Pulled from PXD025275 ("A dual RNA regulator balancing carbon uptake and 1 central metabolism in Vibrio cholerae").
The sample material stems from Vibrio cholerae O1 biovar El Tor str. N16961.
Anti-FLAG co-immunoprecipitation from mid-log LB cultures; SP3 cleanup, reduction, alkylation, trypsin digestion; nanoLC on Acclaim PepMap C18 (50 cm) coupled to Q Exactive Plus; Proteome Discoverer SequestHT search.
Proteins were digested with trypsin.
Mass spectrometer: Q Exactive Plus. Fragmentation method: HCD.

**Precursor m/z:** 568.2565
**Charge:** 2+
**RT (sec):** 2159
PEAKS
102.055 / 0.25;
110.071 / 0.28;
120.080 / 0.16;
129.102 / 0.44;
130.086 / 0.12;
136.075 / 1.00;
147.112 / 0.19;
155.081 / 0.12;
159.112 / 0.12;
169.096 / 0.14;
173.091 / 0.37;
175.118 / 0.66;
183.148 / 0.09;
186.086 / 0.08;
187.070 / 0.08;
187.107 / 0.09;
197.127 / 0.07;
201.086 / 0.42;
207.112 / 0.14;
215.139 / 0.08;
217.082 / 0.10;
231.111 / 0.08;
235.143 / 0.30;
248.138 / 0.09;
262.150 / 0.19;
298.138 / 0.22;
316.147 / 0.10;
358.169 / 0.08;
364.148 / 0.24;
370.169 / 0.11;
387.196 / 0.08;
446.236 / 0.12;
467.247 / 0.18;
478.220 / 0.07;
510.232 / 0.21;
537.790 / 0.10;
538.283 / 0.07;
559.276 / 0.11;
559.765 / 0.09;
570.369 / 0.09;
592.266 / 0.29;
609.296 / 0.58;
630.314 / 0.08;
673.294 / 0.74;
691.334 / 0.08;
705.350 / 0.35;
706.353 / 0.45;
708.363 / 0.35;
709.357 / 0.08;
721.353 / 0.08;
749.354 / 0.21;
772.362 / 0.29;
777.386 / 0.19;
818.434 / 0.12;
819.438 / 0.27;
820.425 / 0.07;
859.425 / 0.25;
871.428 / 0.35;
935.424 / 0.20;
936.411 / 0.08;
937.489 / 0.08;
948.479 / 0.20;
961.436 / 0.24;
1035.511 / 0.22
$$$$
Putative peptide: AEYVYTM[Oxidation]SR (99%)
Mods: oxidation on M7 | Elemental formula: C49H74N12O17S | Theoretical neutral mass: 1134.5016 Da | Cleavages seen: 6 of 8 | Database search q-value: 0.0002 | Species: Vibrio cholerae | Measured neutral mass: 1134.498 Da
Peak identities:
m/z 102.06: imm. E
m/z 136.08: imm. Y
m/z 173.09: a2
m/z 175.12: y1
m/z 201.09: b2
m/z 262.15: y2
m/z 364.15: b3
m/z 446.24: y4-CH4SO
m/z 510.23: y4
m/z 609.30: y5-CH4SO
m/z 673.29: y5
m/z 708.36: y6-CH4SO
m/z 772.36: y6
m/z 871.43: y7-CH4SO
m/z 935.42: y7